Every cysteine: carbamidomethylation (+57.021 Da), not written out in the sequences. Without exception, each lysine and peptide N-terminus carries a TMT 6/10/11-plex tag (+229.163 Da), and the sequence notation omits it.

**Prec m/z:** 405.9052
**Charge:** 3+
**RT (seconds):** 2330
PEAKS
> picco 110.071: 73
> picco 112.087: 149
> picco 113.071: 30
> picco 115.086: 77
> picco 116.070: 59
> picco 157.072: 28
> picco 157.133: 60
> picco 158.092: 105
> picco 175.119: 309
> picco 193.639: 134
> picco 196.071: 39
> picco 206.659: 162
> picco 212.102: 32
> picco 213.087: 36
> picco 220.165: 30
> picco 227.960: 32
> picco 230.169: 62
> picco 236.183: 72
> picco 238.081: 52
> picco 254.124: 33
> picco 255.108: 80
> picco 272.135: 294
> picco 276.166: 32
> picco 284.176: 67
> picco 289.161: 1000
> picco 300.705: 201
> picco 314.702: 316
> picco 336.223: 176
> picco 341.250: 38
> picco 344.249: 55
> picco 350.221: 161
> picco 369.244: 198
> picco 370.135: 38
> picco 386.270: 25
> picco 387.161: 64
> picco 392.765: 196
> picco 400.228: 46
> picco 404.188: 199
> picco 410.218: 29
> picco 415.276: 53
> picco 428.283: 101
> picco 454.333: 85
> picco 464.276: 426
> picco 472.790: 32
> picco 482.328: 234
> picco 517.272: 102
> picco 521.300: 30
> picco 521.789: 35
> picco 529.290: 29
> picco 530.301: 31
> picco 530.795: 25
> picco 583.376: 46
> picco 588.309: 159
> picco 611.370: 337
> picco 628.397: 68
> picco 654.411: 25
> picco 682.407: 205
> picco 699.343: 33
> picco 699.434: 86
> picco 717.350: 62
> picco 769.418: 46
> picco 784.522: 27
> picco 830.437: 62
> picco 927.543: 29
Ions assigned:
* 175.119 = y1 +R
* 289.161 = y2 +N
* 404.188 = y3 +D
* 517.272 = y4 +I
* 588.309 = y5 +A
* 717.350 = y6 +E
* 830.437 = y7 +L
* 386.270 = b1 +R
* 193.639 = b1²⁺
* 628.397 = b3 +LE
* 314.702 = b3²⁺
* 699.434 = b4 +A
* 350.221 = b4²⁺
* 927.543 = b6 +ID
* 464.276 = b6²⁺
* 521.300 = b7²⁺ +N
* 158.092 = y1-NH3
* 272.135 = y2-NH3
* 387.161 = y3-NH3
* 699.343 = y6-H2O
* 482.328 = b2-NH3
* 611.370 = b3-NH3
* 682.407 = b4-NH3
* 400.228 = precursor-NH3³⁺
* 112.087 = Imm-R-NH3
* 230.169 = tag ion
Possible peptides:
* RLEAIDNR, confident
Modified residues: only the fixed ones
Molecular formula: C48[13C]4H91N16[15N]O16
Matched intensity: 66%
From protein: Spectrin beta chain (beta-Spec, Q00963)
Organism: Drosophila melanogaster
Precursor neutral mass: 1214.694 Da
Stretches of unproven order: none

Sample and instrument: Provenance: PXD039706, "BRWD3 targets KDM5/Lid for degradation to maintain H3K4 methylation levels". Source organism: Drosophila melanogaster. Sample conditions: material: embryos; time: 18-24 h after egg laying; extract: anti-HA immunoprecipitation; mixed conditions: BRWD3-HA IP and Oregon-R control IP, 3 replicates each. The proteins underwent trypsin digestion. Mass spectrometer Orbitrap Fusion, fragmentation HCD.